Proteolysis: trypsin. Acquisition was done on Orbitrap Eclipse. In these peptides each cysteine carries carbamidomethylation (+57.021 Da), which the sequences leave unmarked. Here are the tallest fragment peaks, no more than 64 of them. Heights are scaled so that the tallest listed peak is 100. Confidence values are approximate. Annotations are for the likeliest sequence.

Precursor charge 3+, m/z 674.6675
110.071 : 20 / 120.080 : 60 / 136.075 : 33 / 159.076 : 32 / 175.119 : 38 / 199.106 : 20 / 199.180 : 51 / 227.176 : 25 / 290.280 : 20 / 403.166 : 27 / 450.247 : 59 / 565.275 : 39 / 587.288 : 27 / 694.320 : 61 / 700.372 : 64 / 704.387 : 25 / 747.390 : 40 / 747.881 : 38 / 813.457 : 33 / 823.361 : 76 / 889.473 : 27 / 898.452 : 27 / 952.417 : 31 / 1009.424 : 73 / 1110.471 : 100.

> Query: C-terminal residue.
The residue is arginine (R).

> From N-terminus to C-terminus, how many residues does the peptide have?
Its length is 17 residues.

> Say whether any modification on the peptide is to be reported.
None.

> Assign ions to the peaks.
{"175.12": "y1 +R", "450.25": "y3 +FQ", "565.28": "y4 +D", "694.32": "y5 +E", "823.36": "y6 +E", "1009.42": "y8 +GE", "1110.47": "y9 +T", "227.18": "b2 +LL", "700.37": "b6", "813.46": "b7 +L", "199.18": "a2", "159.08": "int. TG", "403.17": "int. LEC", "120.08": "imm(F)"}

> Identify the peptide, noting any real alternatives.
1. LLECLALVTGEEEDFQR, 99%

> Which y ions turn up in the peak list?
y1, y3, y4, y5, y6, y8 and y9.

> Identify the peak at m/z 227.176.
That peak, m/z 227.176, is b2: the first 2 residues (LL), charge 1+.